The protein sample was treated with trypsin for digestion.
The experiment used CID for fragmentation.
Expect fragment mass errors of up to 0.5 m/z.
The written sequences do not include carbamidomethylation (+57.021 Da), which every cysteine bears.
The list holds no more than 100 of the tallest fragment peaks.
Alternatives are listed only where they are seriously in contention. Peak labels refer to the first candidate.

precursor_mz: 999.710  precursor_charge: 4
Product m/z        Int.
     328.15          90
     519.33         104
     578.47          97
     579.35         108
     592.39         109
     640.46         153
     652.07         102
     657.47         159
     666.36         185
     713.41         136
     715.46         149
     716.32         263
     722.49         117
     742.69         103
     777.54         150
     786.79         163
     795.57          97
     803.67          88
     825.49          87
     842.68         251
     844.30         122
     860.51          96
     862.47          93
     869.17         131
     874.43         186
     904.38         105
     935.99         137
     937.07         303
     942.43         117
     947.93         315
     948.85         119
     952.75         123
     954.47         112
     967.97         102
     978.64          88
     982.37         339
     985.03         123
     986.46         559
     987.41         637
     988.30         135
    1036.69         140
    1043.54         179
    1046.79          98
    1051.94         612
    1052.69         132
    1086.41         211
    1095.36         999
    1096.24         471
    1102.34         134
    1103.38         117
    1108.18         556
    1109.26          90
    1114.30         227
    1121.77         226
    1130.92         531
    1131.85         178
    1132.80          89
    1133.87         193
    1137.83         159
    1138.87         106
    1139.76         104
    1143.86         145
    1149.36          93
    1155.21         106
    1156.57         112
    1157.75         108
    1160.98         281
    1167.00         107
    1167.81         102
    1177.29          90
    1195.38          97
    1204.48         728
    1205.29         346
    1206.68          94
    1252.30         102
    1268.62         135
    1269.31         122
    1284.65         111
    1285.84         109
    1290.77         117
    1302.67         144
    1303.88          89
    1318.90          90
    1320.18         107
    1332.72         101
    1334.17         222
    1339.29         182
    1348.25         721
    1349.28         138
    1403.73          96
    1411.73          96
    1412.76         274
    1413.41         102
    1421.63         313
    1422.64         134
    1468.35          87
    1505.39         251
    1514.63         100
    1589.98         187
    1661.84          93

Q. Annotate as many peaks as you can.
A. 987.41 = y17++ | 1051.94 = y18++ | 1095.36 = y19++ | 1130.92 = y20++ | 1204.48 = y21++ | 1268.62 = y22++ | 1421.63 = y25++ | 1302.67 = b12 | 947.93 = b18++ or y25+++ | 1411.73 = b26++ or y12-H2O

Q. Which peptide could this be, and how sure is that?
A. QNQQSAGQQGQFGTEFASETDAQQVRQQNQSAEQNK (high)

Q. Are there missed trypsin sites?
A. 1; cleavage was missed after R26.

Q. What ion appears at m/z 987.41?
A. m/z 987.41 is assigned as y17++, that is, the last 17 residues (TDAQQVRQQNQSAEQNK), charge 2+.